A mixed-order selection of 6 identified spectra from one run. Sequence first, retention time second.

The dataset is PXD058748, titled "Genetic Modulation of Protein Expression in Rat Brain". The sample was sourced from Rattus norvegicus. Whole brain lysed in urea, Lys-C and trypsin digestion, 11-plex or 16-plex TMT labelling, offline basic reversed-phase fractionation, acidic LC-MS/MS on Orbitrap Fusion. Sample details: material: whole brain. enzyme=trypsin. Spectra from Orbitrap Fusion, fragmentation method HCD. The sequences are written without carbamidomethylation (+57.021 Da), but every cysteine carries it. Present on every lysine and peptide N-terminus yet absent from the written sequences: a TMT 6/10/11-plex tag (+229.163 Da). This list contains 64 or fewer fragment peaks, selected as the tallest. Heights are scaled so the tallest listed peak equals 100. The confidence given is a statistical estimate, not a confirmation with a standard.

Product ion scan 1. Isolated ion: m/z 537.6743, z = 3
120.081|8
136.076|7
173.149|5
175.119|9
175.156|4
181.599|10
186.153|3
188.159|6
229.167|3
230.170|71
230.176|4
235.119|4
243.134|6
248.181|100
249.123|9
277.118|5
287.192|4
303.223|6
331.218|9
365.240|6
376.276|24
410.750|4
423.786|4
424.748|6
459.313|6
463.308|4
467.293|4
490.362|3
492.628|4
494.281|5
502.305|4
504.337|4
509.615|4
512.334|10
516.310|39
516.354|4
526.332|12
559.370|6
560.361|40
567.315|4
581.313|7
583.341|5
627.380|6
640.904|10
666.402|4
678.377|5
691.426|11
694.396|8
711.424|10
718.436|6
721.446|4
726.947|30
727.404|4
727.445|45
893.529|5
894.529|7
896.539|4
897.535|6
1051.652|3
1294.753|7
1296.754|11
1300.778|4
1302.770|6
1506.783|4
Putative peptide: TYSLKPSK
Estimated probability: 99%
Lower-ranked matches: n/a
Peak labels: 136.076: Imm-Y, 230.170: whole tag, 303.223: a1, 331.218: b1, 376.276: y1, 459.313: y4²⁺, 463.308: y2, 494.281: b2, 526.332: b5²⁺, 559.370: y6²⁺, 560.361: y3, 581.313: b3, 640.904: y7²⁺, 666.402: a4, 694.396: b4, 721.446: int YSLK, 1051.652: b5
RT (min): 23.7

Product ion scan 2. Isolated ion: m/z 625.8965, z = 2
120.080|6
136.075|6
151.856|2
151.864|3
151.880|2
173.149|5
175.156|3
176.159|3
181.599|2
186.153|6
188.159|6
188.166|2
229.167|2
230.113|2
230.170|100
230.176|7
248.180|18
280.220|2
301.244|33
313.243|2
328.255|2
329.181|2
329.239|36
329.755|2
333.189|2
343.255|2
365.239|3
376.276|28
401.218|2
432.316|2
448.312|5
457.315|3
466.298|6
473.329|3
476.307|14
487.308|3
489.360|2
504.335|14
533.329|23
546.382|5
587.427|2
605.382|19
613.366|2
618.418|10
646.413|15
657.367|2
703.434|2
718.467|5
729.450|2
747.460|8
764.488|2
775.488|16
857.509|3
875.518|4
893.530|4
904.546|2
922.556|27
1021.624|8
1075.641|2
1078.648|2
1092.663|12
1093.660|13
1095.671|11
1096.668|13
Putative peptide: VFGLTQK
Estimated probability: 99%
Lower-ranked matches: n/a
Peak labels: 120.080: Imm-F, 230.113: int TQ, 230.170: whole tag, 301.244: a1, 329.239: b1, 376.276: y1, 448.312: a2, 476.307: b2, 487.308: y2-NH3, 504.335: y2, 533.329: b3, 605.382: y3, 618.418: a4, 646.413: b4, 718.467: y4, 729.450: b5-H2O, 747.460: b5, 775.488: y5, 857.509: b6-H2O, 875.518: b6, 904.546: y6-H2O, 922.556: y6
RT (min): 35.0

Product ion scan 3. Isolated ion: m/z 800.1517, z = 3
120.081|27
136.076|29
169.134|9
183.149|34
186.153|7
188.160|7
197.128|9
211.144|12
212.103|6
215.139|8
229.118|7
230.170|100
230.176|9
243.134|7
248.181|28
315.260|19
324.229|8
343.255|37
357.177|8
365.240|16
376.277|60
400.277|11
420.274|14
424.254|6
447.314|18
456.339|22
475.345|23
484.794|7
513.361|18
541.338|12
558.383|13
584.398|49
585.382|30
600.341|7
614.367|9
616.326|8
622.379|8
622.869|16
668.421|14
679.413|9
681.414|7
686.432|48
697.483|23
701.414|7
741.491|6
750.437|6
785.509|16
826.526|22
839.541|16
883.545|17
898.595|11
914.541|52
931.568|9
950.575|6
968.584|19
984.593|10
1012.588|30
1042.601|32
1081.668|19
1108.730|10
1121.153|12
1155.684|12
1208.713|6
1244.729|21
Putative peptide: GLLALEGELTPILVQM(ox)VK
Estimated probability: 98%
Lower-ranked matches: n/a
Peak labels: 230.170: whole tag, 324.229: int PIL, 376.277: y1, 400.277: b2, 475.345: y2, 513.361: b3, 558.383: y3-CH4SO, 584.398: b4, 622.379: y3, 697.483: b5, 750.437: y4, 785.509: y5-CH4SO, 826.526: b6, 883.545: b7, 898.595: y6-CH4SO, 984.593: a8, 1012.588: b8, 1108.730: y8-CH4SO, 1208.713: b10-H2O
RT (min): 64.1

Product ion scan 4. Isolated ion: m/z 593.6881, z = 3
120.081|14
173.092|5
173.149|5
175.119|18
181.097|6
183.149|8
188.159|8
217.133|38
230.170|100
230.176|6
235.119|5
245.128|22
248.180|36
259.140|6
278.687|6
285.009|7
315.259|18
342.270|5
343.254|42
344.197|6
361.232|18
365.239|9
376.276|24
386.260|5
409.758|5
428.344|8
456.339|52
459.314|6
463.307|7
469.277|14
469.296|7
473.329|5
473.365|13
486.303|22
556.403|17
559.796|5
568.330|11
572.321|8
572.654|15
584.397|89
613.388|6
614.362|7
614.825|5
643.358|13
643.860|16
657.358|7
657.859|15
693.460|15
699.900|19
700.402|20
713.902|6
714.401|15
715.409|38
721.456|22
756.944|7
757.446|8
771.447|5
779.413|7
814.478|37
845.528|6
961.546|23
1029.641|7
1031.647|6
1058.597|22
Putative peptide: LLQHPFVTQPLTR
Estimated probability: 99%
Lower-ranked matches: n/a
Peak labels: 120.081: Imm-F, 175.119: y1, 217.133: int PF-CO, 230.170: whole tag, 235.119: int HP, 245.128: int PF, 259.140: y2-NH3, 315.259: a1, 343.254: b1, 344.197: int PFV, 361.232: b4²⁺, 409.758: b5²⁺, 428.344: a2, 456.339: b2, 469.277: y4-NH3, 486.303: y4, 556.403: a3, 584.397: b3, 614.362: y5, 693.460: a4, 715.409: y6, 721.456: b4, 814.478: y7, 961.546: y8, 1058.597: y9
RT (min): 35.9

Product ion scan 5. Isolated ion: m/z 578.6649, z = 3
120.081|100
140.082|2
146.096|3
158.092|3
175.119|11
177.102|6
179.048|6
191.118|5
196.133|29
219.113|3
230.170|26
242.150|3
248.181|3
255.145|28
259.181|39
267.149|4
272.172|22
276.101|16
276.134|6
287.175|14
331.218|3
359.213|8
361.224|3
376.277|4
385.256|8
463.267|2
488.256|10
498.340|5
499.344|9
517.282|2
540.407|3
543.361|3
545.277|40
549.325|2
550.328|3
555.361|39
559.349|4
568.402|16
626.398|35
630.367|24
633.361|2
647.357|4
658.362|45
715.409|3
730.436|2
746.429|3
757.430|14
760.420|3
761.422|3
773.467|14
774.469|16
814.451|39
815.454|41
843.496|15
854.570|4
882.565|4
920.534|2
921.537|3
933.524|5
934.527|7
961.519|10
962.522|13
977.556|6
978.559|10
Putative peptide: EEGIVGFFAGLIPR
Estimated probability: 99%
Lower-ranked matches: n/a
Peak labels: 120.081: Imm-F, 158.092: y1-NH3, 175.119: y1, 191.118: int FA-CO, 219.113: int FA, 230.170: whole tag, 242.150: int AGL, 255.145: y2-NH3, 272.172: y2, 276.134: int FAG, 331.218: a1, 359.213: b1, 385.256: y3, 488.256: b2, 498.340: y4, 517.282: a3, 545.277: b3, 555.361: y5, 626.398: y6, 630.367: a4, 658.362: b4, 757.430: b5, 773.467: y7, 814.451: b6, 815.454: b6 iso1, 920.534: y8, 933.524: a7, 961.519: b7, 977.556: y9
RT (min): 64.9

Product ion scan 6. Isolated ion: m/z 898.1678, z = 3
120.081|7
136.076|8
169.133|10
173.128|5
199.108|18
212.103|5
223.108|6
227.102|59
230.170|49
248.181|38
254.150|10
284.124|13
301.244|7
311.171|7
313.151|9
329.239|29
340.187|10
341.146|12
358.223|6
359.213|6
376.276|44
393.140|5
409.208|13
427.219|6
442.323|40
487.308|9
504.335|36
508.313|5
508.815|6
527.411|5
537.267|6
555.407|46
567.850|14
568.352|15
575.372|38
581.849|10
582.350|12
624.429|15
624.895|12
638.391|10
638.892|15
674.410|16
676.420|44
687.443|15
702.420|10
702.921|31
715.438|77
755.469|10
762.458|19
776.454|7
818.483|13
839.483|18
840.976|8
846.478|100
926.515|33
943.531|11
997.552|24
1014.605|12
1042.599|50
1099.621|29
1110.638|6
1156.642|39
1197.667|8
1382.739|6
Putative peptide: VLICMPVGGPELSLASYTAQK
Estimated probability: 99%
Lower-ranked matches: n/a
Peak labels: 136.076: Imm-Y, 199.108: int PE-CO, 212.103: int GGP, 227.102: int PE, 230.170: whole tag, 254.150: int PVG, 284.124: int GPE, 301.244: a1, 311.171: int PVGG, 329.239: b1, 340.187: int PEL, 341.146: int GGPE, 376.276: y1, 427.219: int PELS, 442.323: b2, 487.308: y2-NH3, 504.335: y2, 527.411: a3, 537.267: int PVGGPE, 555.407: b3, 575.372: y3, 676.420: y4, 687.443: a4, 715.438: b4, 818.483: a5, 839.483: y5, 846.478: b5, 926.515: y6, 943.531: b6, 997.552: y7, 1014.605: a7, 1042.599: b7, 1099.621: b8, 1110.638: y8, 1156.642: b9, 1197.667: y9, 1382.739: b11
RT (min): 59.9